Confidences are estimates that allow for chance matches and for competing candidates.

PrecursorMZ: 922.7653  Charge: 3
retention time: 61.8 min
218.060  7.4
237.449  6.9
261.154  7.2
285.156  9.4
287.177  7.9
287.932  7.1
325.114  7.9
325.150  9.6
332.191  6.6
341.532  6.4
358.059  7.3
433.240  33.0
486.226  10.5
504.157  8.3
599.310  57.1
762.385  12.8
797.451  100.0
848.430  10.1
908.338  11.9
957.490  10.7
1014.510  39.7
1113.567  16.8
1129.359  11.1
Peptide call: [Carbamidomethyl]-LNSNIYNTGDC[Carbamidomethyl]TGSVVGC[Carbamidomethyl]PPGLTANK (40%)
Precursor neutral mass: 2765.274 Da
Fragment matches:
- 797.451: y8
- 599.310: b5
- 1014.510: y10
- 433.240: y4
- 1113.567: y11
- 762.385: b6
- 957.490: y9
- 486.226: b4
- 285.156: b2
- 218.060: int(GC[Carbamidomethyl])
- 261.154: y2
- 332.191: y3

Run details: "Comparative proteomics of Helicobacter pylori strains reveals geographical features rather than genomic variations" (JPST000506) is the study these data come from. Conditions of this sample: organism: Helicobacter pylori. Digestion was done with trypsin.